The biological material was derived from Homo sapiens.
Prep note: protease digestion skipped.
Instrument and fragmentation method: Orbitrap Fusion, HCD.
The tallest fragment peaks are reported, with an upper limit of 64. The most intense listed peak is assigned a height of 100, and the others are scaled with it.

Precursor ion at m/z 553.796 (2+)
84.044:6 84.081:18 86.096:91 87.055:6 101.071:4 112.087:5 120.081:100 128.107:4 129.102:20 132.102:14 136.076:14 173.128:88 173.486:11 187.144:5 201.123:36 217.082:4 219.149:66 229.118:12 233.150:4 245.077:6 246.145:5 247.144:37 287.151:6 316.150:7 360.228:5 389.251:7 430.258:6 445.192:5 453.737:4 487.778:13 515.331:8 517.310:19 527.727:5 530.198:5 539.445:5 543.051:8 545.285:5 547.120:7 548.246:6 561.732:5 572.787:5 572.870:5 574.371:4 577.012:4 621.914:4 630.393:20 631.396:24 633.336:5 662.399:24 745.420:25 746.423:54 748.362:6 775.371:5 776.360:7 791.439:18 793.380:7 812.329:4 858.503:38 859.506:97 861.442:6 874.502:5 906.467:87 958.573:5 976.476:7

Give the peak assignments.
132.102	y1 +I
246.145	y2 +N
515.331	y4 +RI
662.399	y5 +F
791.439	y6 +E
906.467	y7 +D
453.737	y7^2
201.123	b2 +SL
316.150	b3 +D
445.192	b4 +E
748.362	b6 +FR
861.442	b7 +I
229.118	y2-17
173.128	a2
545.285	parent-17^2
217.082	internal DE-28
245.077	internal DE
548.246	internal DEFR
84.044	imm(E-18)
86.096	imm(L/I)
87.055	imm(N)
112.087	imm(R-17)
120.081	imm(F)

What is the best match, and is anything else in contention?
1. SLDEFRINI 0.99
Another precursor seems to contribute: FVIDLQTRL, charge 2, m/z 552.82; its peaks: b2 247.144, b3 360.228, y3 389.251, y4 517.310, y5 630.393, y6 745.420, y7 858.503